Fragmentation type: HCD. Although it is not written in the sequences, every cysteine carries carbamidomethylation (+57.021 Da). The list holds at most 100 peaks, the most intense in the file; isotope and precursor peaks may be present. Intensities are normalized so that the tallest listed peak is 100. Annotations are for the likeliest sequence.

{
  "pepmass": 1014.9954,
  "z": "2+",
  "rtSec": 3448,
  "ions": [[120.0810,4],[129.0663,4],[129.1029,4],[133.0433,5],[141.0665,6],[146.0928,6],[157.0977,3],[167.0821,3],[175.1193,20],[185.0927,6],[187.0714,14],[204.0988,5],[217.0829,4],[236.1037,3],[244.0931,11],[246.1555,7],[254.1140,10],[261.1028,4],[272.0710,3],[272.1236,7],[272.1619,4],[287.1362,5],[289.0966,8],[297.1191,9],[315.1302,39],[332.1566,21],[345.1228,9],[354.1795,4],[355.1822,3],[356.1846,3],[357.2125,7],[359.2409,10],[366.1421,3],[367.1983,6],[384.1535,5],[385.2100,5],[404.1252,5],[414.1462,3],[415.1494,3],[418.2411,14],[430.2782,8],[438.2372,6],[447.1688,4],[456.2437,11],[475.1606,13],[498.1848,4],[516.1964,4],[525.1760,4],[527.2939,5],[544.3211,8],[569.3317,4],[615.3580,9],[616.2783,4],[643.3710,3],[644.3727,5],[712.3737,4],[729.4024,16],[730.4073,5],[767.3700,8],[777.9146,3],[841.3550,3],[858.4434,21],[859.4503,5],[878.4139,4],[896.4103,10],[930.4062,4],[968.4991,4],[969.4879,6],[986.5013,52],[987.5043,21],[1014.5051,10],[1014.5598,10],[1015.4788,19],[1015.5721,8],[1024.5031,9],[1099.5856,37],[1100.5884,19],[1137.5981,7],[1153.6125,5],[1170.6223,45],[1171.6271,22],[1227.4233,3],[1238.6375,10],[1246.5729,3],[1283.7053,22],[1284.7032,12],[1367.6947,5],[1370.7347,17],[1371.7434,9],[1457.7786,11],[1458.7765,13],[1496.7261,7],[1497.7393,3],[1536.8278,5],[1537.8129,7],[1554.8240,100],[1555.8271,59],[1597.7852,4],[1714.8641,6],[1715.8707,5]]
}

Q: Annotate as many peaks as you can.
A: 1554.8240 is y15, 1555.8271 is y15 M+1, 986.5013 is y9, 1170.6223 is y11, 315.1302 is b3, 1099.5856 is y10, 1283.7053 is y12, 1171.6271 is y11 M+1, 858.4434 is y8, 987.5043 is y9 M+1, 175.1193 is y1, 1100.5884 is y10 M+1, 1370.7347 is y13, 729.4024 is y7, 187.0714 is b2, 475.1606 is b4, 1458.7765 is y14 M+1, 1284.7032 is y12 M+1, 456.2437 is PSSLA internal, 1457.7786 is y14, 244.0931 is DQ internal, 254.1140 is PSS-H2O internal, 359.2409 is y3, 615.3580 is y6, 345.1228 is CPS internal, 297.1191 is b3-H2O, 1371.7434 is y13 M+1, 544.3211 is y5, 289.0966 is QC internal, 430.2782 is y4, 272.1236 is PSS internal, 246.1555 is y2, 1714.8641 is y16, 185.0927 is PS internal, 1536.8278 is y15-H2O, 385.2100 is PSSL internal, 730.4073 is y7 M+1, 1715.8707 is y16 M+1, 527.2939 is y5-NH3, 404.1252 is DQC internal, 287.1362 is a3, 133.0433 is C(cam) immonium, 859.4503 is y8 M+1, 712.3737 is y7-NH3, 261.1028 is QC-CO internal, 569.3317 is PSSLAI internal, 272.1619 is SLA internal, 968.4991 is y9-H2O, 930.4062 is b9, 447.1688 is a4, 841.3550 is b8-H2O, 157.0977 is PS-CO internal, 777.9146 is y15++, 167.0821 is PS-H2O internal

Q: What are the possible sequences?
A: ADQCPSSLAIQENANALAR (confidence 99%)

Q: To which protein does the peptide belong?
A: Fructose-bisphosphate aldolase B (ALDOB, P05062), residues 155 to 173.

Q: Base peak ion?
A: Ion y15 is the peak at m/z 1554.8240: the last 15 residues (PSSLAIQENANALAR), charge 1+.